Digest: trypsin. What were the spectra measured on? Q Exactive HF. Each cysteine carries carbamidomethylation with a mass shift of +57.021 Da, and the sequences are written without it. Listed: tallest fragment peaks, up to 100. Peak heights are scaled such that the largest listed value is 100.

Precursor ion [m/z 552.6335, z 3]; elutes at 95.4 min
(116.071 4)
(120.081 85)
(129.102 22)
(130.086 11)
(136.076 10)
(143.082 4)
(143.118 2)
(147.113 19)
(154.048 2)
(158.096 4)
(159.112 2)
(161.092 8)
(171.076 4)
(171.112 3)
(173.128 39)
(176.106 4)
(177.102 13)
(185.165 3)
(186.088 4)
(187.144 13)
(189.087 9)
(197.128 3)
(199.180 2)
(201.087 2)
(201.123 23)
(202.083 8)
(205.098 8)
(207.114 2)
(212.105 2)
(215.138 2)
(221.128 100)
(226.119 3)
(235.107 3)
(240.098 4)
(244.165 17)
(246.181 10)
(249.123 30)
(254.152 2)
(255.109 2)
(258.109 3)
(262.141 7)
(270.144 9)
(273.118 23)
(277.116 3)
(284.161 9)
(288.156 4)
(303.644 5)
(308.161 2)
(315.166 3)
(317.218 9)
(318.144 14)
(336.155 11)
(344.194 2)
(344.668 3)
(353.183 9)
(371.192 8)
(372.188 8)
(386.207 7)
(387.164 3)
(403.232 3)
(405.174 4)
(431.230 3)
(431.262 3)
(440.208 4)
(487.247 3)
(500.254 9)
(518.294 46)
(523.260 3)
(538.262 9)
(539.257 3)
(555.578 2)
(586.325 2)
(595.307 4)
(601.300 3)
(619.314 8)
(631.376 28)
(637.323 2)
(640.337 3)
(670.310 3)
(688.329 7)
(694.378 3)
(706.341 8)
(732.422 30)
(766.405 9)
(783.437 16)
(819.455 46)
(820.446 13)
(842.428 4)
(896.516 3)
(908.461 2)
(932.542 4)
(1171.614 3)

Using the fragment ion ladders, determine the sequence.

The uncharged mass of the precursor at m/z 552.6335 (3+) is 1654.879 Da.

y ions, from the C-terminus, starting at water plus a proton (19.018):
y1 147.113: +128.095 = K
y2 246.181: +99.068 = V
y3 317.218: +71.037 = A
y4 431.262: +114.044 = N
y5 518.294: +87.032 = S
y6 631.376: +113.082 = L/I
y7 732.422: +101.046 = T
y8 819.455: +87.033 = S
y9 932.542: +113.087 = L/I
Step from the final y ion to the whole peptide (MH+): 723.34 = unidentified residues

We read the b series from the N-terminus, starting from a proton (1.007):
b2 249.123: +248.116 = possibly F + T
b3 336.155: +87.032 = S
b(n) 637.323: +301.168 = unidentified residues

Across the two ladders, b 637.323 to the complement of y 932.542: 87.03 = S

Reading, N- to C-terminus: <gap 248.116>S<gap 301.168>SLSTLSNAVK (unresolved stretches are given as masses). Read L as L or I.

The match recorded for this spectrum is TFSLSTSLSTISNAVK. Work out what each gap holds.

- TF: calculated 248.116, observed 248.116
- LST: calculated 301.164, observed 301.168
Total: 1654.878 Da calculated, 1654.879 Da from the precursor.

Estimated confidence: very high
Peak annotations: 120.081 -> F immonium | 129.102 -> y1-H2O | 130.086 -> y1-NH3 | 143.118 -> int(AV-CO) | 147.113 -> y1 | 159.112 -> y3++ | 161.092 -> int(ST-CO) | 171.076 -> int(ST-H2O) | 171.112 -> int(AV) | 173.128 -> int(SL-CO) | 186.088 -> int(NA) | 187.144 -> int(TI-CO) | 189.087 -> int(ST) | 197.128 -> int(TI-H2O) | 201.123 -> int(SL) | 202.083 -> int(SN) | 207.114 -> int(FS-CO) | 215.138 -> int(TI) | 221.128 -> a2 | 235.107 -> int(FS) | 246.181 -> y2 | 249.123 -> b2 | 255.109 -> int(SNA-H2O) | 270.144 -> int(SLS-H2O) | 273.118 -> int(SNA) | 288.156 -> int(SLS) | 308.161 -> a3 | 315.166 -> int(ISN) | 317.218 -> y3 | 318.144 -> b3-H2O | 336.155 -> b3 | 372.188 -> int(SNAV) | 386.207 -> int(ISNA) | 431.230 -> b4-H2O | 431.262 -> y4 | 518.294 -> y5 | 619.314 -> b6-H2O | 631.376 -> y6 | 637.323 -> b6 | 706.341 -> b7-H2O | 732.422 -> y7 | 819.455 -> y8 | 932.542 -> y9